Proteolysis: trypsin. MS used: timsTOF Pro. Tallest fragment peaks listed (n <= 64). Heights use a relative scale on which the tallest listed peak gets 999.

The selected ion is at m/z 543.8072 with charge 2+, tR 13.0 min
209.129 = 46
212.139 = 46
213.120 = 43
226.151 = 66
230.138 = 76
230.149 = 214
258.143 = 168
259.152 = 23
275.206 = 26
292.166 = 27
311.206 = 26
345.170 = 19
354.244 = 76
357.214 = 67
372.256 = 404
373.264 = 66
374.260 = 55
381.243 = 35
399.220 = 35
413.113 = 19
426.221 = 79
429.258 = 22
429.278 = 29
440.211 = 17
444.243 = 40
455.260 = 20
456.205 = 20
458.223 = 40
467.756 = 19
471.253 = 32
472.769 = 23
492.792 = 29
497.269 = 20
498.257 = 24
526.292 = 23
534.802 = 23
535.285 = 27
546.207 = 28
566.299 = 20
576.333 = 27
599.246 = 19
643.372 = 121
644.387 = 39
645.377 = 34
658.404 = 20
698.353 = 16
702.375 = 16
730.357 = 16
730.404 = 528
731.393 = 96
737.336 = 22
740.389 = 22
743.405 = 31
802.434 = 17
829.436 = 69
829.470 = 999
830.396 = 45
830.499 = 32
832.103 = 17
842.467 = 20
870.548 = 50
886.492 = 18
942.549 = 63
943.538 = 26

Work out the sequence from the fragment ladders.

Converting the precursor at m/z 543.8072 (2+) to neutral mass gives 1085.600 Da.

Here is the y series, read from the C-terminus and starting from water plus a proton (19.018):
y2 275.206: +256.188 = tentatively K + K
y3 372.256: +97.050 = P
y(n) 643.372: +271.116 = a gap (could be D + R, in either order)
y(n) 730.404: +87.032 = S
y(n) 829.470: +99.066 = V
y(n) 942.549: +113.079 = L/I
MH+ - last y ion: 144.06 = S with the terminal +57.02

b fragments, read from the N-terminus, starting with one proton (1.007):
b2 258.143: +257.136 = a gap (could be A + W, or E + K, or R + T, in either order)
b3 357.214: +99.071 = V
b4 444.243: +87.029 = S

Result: [Carbamidomethyl]-SLVS[271.116 Da]P[256.188 Da], incomplete where a mass is shown. L is written for L/I.

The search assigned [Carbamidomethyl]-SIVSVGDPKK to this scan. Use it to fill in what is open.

271.116 = VGD (calculated 271.117)
256.188 = KK (calculated 256.190)
Its calculated mass is 1085.608 Da, and the precursor gives 1085.600.

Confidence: 0.85
Annotation:
226.15: int PK
230.15: a2
258.14: b2
275.21: y2
354.24: y3-H2O
357.21: b3
372.26: y3
444.24: b4
526.29: y5-H2O
534.80: precursor-H2O²⁺
643.37: y6
730.40: y7
829.47: y8
942.55: y9